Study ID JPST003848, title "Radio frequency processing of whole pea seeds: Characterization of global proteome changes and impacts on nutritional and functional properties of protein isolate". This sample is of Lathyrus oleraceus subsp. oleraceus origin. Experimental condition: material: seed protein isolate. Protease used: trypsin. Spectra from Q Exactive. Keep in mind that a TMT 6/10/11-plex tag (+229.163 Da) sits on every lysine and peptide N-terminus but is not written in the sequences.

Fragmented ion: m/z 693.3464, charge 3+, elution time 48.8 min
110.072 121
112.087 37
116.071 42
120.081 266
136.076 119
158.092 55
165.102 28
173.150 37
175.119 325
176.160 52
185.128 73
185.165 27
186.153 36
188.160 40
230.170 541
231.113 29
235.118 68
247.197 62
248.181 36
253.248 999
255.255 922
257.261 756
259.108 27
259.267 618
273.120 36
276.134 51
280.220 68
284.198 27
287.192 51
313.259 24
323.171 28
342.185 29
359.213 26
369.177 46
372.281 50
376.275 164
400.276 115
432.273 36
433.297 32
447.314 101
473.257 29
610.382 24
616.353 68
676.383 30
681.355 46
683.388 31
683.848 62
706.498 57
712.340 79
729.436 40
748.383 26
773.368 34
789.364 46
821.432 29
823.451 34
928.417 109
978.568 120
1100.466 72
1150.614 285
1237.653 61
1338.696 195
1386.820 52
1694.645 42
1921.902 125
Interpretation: KFEDGDSEFQFDR
ID confidence: very strong
Mods: only the fixed ones | Chemical formula: C87[13C]8H138N20[15N]2O30 | Calculated monoisotopic mass: 2077.0158 Da | Intensity explained: 27% | Bonds covered: 6 of 12 | Neutral mass: 2077.017 Da | Order taken from the database: K1-E3, G5-D6, F9-D12
Assignments:
110.072 121 ?
112.087 37 immonium R-NH3
116.071 42 ?
120.081 266 immonium F
136.076 119 ?
158.092 55 y1-NH3
165.102 28 ?
173.150 37 ?
175.119 325 y1
176.160 52 ?
185.128 73 ?
185.165 27 ?
186.153 36 ?
188.160 40 ?
230.170 541 whole tag
231.113 29 ?
235.118 68 ?
247.197 62 ?
248.181 36 ?
253.248 999 ?
255.255 922 ?
257.261 756 ?
259.108 27 ?
259.267 618 ?
273.120 36 y2-NH3
276.134 51 ?
280.220 68 ?
284.198 27 ?
287.192 51 ?
313.259 24 ?
323.171 28 ?
342.185 29 ?
359.213 26 ?
369.177 46 ?
372.281 50 ?
376.275 164 ?
400.276 115 ?
432.273 36 b3++
433.297 32 ?
447.314 101 ?
473.257 29 ?
610.382 24 ?
616.353 68 ?
676.383 30 ?
681.355 46 ?
683.388 31 ?
683.848 62 b8++
706.498 57 a2
712.340 79 y5
729.436 40 ?
748.383 26 b9-H2O++
773.368 34 ?
789.364 46 ?
821.432 29 ?
823.451 34 ?
928.417 109 y7
978.568 120 b4
1100.466 72 y9
1150.614 285 b6
1237.653 61 b7
1338.696 195 ?
1386.820 52 ?
1694.645 42 ?
1921.902 125 ?